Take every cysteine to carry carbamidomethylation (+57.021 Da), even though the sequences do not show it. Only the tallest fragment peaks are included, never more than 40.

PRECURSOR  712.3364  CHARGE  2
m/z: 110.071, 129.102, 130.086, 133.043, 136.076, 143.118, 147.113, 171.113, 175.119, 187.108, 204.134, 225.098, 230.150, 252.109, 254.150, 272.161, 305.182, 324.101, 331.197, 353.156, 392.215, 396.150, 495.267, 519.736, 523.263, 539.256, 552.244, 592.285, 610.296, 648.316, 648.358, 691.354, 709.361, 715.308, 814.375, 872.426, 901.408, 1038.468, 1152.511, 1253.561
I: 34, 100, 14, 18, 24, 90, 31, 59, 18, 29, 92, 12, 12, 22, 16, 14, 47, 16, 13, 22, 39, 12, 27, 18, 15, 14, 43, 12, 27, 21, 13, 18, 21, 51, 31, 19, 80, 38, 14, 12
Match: AVTNHSVYCSTKG
Chance of being right: 99%
Precursor error: +1.5 ppm
Matched intensity: 81%
Bond coverage: 10 of 12
Measured neutral mass: 1422.658 Da
Residues the ladder does not order: A1-V2, K12-G13
Labelled peaks: 110.071 -> imm H, 133.043 -> imm C(cam), 136.076 -> imm Y, 143.118 -> a2+, 171.113 -> b2+, 187.108 -> y2-NH3+, 204.134 -> y2+, 225.098 -> internal HS, 230.150 -> internal TK, 252.109 -> internal NH, 254.150 -> b3-H2O+, 272.161 -> b3+, 305.182 -> y3+, 324.101 -> internal YC, 353.156 -> internal TNH, 392.215 -> y4+, 495.267 -> a5+, 519.736 -> y9++, 523.263 -> b5+, 552.244 -> y5+, 592.285 -> b6-H2O+, 610.296 -> b6+, 691.354 -> b7-H2O+, 709.361 -> b7+, 715.308 -> y6+, 814.375 -> y7+, 872.426 -> b8+, 901.408 -> y8+, 1038.468 -> y9+, 1152.511 -> y10+, 1253.561 -> y11+

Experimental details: Sample: Homo sapiens. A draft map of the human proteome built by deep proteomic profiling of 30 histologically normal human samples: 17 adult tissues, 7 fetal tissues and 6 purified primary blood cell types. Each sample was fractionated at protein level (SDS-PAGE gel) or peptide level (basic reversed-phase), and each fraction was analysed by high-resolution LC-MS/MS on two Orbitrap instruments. Fragmentation was done with HCD.